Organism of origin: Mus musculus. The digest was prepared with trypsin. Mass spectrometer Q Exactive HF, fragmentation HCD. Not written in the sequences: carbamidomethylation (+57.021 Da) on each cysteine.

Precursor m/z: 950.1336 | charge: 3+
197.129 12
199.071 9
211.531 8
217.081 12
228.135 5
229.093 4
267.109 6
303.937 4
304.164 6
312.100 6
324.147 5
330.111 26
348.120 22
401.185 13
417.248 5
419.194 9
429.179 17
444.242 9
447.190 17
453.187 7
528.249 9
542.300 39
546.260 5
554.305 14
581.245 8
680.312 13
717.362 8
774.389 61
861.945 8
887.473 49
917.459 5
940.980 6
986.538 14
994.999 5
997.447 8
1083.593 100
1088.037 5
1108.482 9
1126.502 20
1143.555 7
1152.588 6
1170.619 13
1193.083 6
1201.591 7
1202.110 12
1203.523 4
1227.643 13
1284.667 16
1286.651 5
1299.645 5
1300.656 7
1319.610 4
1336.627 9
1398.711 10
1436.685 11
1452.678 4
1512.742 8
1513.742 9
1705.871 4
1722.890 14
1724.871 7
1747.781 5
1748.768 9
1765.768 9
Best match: ESMVVQWHEPINNGGSPVIGYHLER [0.99]
Mods: none
Molecular formula: C126H190N36O38S
Precursor error: +1.0 ppm
Matched intensity: 86%
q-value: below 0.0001
From protein: Titin (Ttn, A2ASS6)
Organism: Mus musculus
Measured neutral mass: 2847.379 Da
Stretches of unproven order: E1-S2, P10-I11, E24-R25
Marked peaks: 1083.593 y9, 774.389 y6, 887.473 y7, 542.300 y9 2+, 330.111 b3-H2O, 348.120 b3, 1126.502 b9, 447.190 b4, 429.179 b4-H2O, 1284.667 y12, 1722.890 y16, 986.538 y8, 554.305 y4, 1227.643 y11, 1170.619 y10, 197.129 PV internal, 217.081 b2, 1398.711 y13, 199.071 b2-H2O, 1748.768 b16-NH3, 1336.627 b11, 1765.768 b16, 444.242 y7 2+, 1513.742 y14 13C, 419.194 a4, 1108.482 b9-H2O, 528.249 b5-H2O, 717.362 y5, 997.447 b8, 1512.742 y14, 581.245 QWHE internal, 861.945 y16 2+, 453.187 WHE internal, 1201.591 y21 2+, 1143.555 y20-NH3 2+, 304.164 y2, 1193.083 y21-NH3 2+, 267.109 HE internal, 546.260 b5, 994.999 y18 2+, 1088.037 y19 2+, 417.248 y3, 917.459 y17-H2O 2+, 1747.781 b16-H2O, 228.135 VQ internal, 324.147 WH internal, 229.093 NN internal, 1705.871 y16-NH3, 1319.610 b11-NH3